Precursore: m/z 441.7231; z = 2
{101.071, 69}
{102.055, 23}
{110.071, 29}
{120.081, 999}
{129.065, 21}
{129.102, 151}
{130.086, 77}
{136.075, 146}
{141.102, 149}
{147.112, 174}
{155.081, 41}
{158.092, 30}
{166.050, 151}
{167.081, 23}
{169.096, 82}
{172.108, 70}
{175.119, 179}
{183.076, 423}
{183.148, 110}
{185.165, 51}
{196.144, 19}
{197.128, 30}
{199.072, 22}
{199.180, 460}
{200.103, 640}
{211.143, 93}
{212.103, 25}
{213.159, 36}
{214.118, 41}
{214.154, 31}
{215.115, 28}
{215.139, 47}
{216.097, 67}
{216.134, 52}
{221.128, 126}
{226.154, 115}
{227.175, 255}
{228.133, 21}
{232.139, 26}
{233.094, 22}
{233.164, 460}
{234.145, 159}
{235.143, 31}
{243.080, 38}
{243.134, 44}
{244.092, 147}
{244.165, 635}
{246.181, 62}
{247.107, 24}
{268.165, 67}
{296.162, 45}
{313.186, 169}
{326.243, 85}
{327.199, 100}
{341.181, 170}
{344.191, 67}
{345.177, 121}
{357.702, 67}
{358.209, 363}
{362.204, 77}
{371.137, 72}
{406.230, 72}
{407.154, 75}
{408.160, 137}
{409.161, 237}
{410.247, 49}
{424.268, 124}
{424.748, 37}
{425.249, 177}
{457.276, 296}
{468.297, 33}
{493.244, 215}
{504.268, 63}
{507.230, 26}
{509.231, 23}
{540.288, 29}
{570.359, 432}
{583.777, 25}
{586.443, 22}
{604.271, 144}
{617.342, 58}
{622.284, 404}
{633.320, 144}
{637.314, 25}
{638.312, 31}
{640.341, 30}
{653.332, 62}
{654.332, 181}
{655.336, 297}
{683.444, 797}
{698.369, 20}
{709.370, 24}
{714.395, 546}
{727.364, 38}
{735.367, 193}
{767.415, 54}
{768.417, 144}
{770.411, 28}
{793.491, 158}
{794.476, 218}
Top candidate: FLEMQSK
Est. probability: 0.99
Other candidates: none
PTMs: none; Calculated mass: 881.4317 Da; Precursor mass error: -0.0 ppm; Bond coverage: 6 of 6; Neutral mass: 881.432 Da; Residues whose order the peaks leave open: none
Explained peaks: {"immonium Q": 101.07, "immonium E": 102.06, "immonium F": 120.08, "y(1)-H2O": 129.10, "y(1)-NH3": 130.09, "y(1)": 147.11, "y(2)-H2O": 216.13, "a(2)": 233.16, "y(2)": 234.15, "y(3)-H2O": 344.19, "y(3)-NH3": 345.18, "y(3)": 362.20, "y(4)": 493.24, "y(5)-H2O": 604.27, "y(5)": 622.28, "y(6)": 735.37}

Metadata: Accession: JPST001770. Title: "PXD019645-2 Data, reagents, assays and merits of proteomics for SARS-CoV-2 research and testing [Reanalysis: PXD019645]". Proteins were proteolysed with trypsin. The peptides were measured on Orbitrap Fusion Lumos.